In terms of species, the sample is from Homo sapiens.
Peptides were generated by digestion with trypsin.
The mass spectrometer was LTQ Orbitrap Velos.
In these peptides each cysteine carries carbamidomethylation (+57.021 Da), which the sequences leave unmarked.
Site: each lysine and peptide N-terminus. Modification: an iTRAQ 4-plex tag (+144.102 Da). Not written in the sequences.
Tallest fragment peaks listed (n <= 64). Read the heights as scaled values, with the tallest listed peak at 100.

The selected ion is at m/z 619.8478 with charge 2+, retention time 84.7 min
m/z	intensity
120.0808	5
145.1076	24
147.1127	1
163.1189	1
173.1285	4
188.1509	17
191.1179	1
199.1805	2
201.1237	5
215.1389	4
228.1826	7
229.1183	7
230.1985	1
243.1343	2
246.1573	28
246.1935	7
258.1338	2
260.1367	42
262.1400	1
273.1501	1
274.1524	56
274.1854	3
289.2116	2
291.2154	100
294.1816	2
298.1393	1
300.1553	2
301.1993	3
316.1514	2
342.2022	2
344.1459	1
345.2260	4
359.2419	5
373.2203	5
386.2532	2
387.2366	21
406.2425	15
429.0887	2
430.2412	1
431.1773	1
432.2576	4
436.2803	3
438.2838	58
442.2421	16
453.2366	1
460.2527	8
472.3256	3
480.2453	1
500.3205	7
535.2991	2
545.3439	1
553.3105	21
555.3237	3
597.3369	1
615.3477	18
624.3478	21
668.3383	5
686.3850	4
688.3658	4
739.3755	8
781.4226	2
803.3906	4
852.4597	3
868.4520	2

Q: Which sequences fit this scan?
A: EILDAFDK
Posterior probability: 99%

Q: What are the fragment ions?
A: 291.2154 -> y1, 274.1524 -> b1, 246.1573 -> a1, 145.1076 -> cleaved tag, 387.2366 -> b2, 624.3478 -> y4, 553.3105 -> y3, 615.3477 -> b4, 406.2425 -> y2, 739.3755 -> y5, 500.3205 -> b3, 229.1183 -> internal-LD, 201.1237 -> internal-LD-28, 359.2419 -> a2, 120.0808 -> immonium F, 686.3850 -> b5, 852.4597 -> y6, 472.3256 -> a3, 274.1854 -> y1-17, 342.2022 -> internal-ILD, 300.1553 -> internal-LDA, 535.2991 -> y3-18, 597.3369 -> b4-18

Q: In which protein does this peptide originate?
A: Prosaposin (PSAP, P07602), residues 337 to 344.

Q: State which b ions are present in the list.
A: b1, b2, b3, b4 and b5.